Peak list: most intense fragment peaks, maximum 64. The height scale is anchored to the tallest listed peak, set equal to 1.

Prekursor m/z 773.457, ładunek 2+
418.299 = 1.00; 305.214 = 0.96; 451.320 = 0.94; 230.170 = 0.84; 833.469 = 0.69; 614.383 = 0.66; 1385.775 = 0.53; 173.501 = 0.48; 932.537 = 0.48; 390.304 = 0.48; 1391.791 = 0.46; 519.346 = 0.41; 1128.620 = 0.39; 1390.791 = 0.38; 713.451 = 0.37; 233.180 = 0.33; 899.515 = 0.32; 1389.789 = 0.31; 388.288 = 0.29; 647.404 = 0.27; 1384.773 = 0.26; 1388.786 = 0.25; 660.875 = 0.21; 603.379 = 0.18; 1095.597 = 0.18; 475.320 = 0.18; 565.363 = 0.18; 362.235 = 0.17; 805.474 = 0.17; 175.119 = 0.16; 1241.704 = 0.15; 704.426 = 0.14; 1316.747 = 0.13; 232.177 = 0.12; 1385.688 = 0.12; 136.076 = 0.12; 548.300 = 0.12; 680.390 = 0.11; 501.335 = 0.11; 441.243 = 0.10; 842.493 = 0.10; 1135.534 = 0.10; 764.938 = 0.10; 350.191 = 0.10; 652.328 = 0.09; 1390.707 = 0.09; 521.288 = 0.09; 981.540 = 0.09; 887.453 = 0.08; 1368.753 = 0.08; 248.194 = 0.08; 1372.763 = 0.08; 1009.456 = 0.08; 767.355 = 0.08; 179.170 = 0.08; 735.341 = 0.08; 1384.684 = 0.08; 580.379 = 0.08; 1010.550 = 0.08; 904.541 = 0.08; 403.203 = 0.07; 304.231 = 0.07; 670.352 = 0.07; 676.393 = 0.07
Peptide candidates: {"(+304.21)-LTQGEVYK(+304.21)": "99%"}
PTMs: a TMTpro tag on the N-terminus and a TMTpro tag on K8
Formula: C58[13C]14H118N12[15N]4O20
Calculated monoisotopic mass: 1544.9059 Da
Bonds covered: 7 of 7
Protein: Fatty acid synthase (Fasn, P12785)
Residues: 986-993
Neutral mass: 1544.899 Da
Order taken from the database: none
Peak assignments:
m/z 136.076: imm(Y)
m/z 305.214: cleaved tag
m/z 390.304: a1
m/z 418.299: b1
m/z 451.320: y1
m/z 501.335: b2-H2O
m/z 519.346: b2
m/z 614.383: y2
m/z 647.404: b3
m/z 704.426: b4
m/z 713.451: y3
m/z 805.474: a5
m/z 833.469: b5
m/z 842.493: y4
m/z 899.515: y5
m/z 904.541: a6
m/z 932.537: b6
m/z 1010.550: y6-NH3
m/z 1095.597: b7
m/z 1128.620: y7

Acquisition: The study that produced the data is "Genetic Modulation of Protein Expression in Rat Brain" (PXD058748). Organism of origin: Rattus norvegicus. Sample details: material: whole brain. The sample was digested using trypsin. Instrument used: Orbitrap Fusion. Fragmentation used: HCD.